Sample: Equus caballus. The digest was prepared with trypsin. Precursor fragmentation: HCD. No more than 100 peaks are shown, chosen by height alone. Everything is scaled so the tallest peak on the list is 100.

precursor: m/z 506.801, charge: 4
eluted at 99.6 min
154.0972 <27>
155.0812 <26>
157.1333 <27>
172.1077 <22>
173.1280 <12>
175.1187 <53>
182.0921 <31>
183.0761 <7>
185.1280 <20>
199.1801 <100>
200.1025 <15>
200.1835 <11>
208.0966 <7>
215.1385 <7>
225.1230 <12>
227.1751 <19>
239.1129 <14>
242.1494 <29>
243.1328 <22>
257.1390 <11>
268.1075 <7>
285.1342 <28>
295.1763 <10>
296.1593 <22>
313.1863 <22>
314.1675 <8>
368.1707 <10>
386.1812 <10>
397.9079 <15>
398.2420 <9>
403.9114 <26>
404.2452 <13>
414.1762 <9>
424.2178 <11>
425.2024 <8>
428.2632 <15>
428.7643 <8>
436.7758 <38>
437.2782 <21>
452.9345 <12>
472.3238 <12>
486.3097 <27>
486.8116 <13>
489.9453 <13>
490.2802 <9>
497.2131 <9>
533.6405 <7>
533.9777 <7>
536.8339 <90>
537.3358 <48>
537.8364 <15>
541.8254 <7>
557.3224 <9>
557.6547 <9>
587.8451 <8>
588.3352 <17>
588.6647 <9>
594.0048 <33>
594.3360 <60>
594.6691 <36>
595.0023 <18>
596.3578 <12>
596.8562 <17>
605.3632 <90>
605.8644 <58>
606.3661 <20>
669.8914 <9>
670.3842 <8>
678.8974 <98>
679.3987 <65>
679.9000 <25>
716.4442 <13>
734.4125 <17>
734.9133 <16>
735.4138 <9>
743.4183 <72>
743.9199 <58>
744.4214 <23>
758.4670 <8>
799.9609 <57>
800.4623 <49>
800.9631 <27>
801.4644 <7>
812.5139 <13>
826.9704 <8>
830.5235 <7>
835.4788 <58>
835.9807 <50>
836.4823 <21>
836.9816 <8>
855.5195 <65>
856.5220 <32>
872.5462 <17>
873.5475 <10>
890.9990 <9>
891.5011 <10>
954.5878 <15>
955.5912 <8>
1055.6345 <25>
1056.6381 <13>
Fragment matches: int. AL-CO (157.1333); int. QA-CO (172.1077); y1 (175.1187); int. AL (185.1280); a2 (199.1801); int. QA (200.1025); a2 isotope (200.1835); int. LE-CO (215.1385); int. LE-H2O (225.1230); b2 (227.1751); int. HT (239.1129); int. LQ (242.1494); int. LE (243.1328); int. FH-CO (257.1390); int. FH (285.1342); int. LQA (313.1863); int. FHT-H2O (368.1707); int. FHT (386.1812); y10+++ (403.9114); y10+++ isotope (404.2452); int. EFH (414.1762); y7-NH3++ (428.2632); y7-NH3++ isotope (428.7643); y7++ (436.7758); y7++ isotope (437.2782); y11+++ (452.9345); y4 (472.3238); y8++ (486.3097); y8++ isotope (486.8116); y13+++ (533.6405); y13+++ isotope (533.9777); y9++ (536.8339); y9++ isotope (537.3358); y9++ 2nd isotope (537.8364); y14+++ (557.3224); y14+++ isotope (557.6547); y10-H2O++ (596.3578); y10-NH3++ (596.8562); y10++ (605.3632); y10++ isotope (605.8644); y10++ 2nd isotope (606.3661); y11-H2O++ (669.8914); y11-NH3++ (670.3842); y11++ (678.8974); y11++ isotope (679.3987); y11++ 2nd isotope (679.9000); y12-H2O++ (734.4125); y12-H2O++ isotope (734.9133); y12-H2O++ 2nd isotope (735.4138); y12++ (743.4183); y12++ isotope (743.9199); y12++ 2nd isotope (744.4214); y6-NH3 (758.4670); y13++ (799.9609); y13++ isotope (800.4623); y13++ 2nd isotope (800.9631); y13++ 3rd isotope (801.4644); y14-NH3++ (826.9704); y14++ (835.4788); y14++ isotope (835.9807); y14++ 2nd isotope (836.4823); y14++ 3rd isotope (836.9816); y7-NH3 (855.5195); y7-NH3 isotope (856.5220); y7 (872.5462); y7 isotope (873.5475); y15-NH3++ (890.9990); y15-NH3++ isotope (891.5011); y8-NH3 (954.5878); y8-NH3 isotope (955.5912); y9-NH3 (1055.6345); y9-NH3 isotope (1056.6381)
Possible identities:
1. ILQALEFHTVPFRLLAR | high
Molecular formula: C96H154N26O22 | Cleavages seen: 11 of 16 | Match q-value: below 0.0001 | Protein match: Galectin-3-binding protein (LGALS3BP, A0A3Q2I8H8) | Position in protein: 377-393 | Organism: Equus caballus